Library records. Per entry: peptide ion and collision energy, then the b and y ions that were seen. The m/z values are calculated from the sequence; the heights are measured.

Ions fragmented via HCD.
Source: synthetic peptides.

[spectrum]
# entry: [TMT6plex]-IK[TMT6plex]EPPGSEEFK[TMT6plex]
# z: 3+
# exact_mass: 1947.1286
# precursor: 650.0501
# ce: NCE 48
m/z           Intensität    Zuordnung
343.254       100           b1
350.760       39            b2++
376.276       83            y1
415.281       60            b3++
463.807       31            b4++
511.771       5             y7++
523.344       62            y2
540.845       11            b6++
560.298       4             y8++
584.361       12            b7++
648.882       8             b8++
652.387       26            y3
700.512       23            b2
713.403       3             b9++
781.429       9             y4
829.555       17            b3
868.461       7             y5
925.483       17            y6
1022.536      17            y7
1119.588      14            y8

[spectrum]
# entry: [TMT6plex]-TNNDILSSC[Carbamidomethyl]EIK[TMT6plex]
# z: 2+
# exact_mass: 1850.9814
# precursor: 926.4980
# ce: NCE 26
m/z           Intensität    Zuordnung
331.218       18            b1
376.276       72            y1
445.261       11            b2
489.360       38            y2
559.304       11            b3
618.402       9             y3
674.331       100           b4
778.433       15            y4
787.415       35            b5
865.465       20            y5
900.499       42            b6
952.497       47            y6
987.531       16            b7
1065.581      44            y7
1074.563      6             b8
1178.665      65            y8
1234.594      5             b9
1293.692      10            y9
1363.636      35            b10
1407.735      8             y10
1476.720      31            b11
1521.778      17            y11

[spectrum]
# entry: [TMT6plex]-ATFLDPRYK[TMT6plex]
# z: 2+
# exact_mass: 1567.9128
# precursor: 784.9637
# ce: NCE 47
m/z           Intensität    Zuordnung
301.207       53            b1
376.276       35            y1
396.750       23            y4++
402.255       47            b2
539.339       39            y2
549.323       32            b3
662.407       10            b4
695.440       3             y3
777.434       26            b5
792.493       100           y4

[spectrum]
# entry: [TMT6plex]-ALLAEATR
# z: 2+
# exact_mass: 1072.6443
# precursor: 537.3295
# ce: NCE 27
m/z           Intensität    Zuordnung
175.119       98            y1
276.167       6             y2
301.207       47            b1
347.204       100           y3
414.291       42            b2
476.246       7             y4
527.375       49            b3
547.283       26            y5

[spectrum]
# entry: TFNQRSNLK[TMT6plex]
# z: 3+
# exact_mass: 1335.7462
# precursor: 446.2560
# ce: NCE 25
m/z           Intensität    Zuordnung
249.123       7             b2
376.276       8             y1
423.772       3             y5++
487.801       10            y6++
489.360       3             y2
544.822       100           y7++
618.357       14            y8++
690.435       1             y4
848.401       1             b7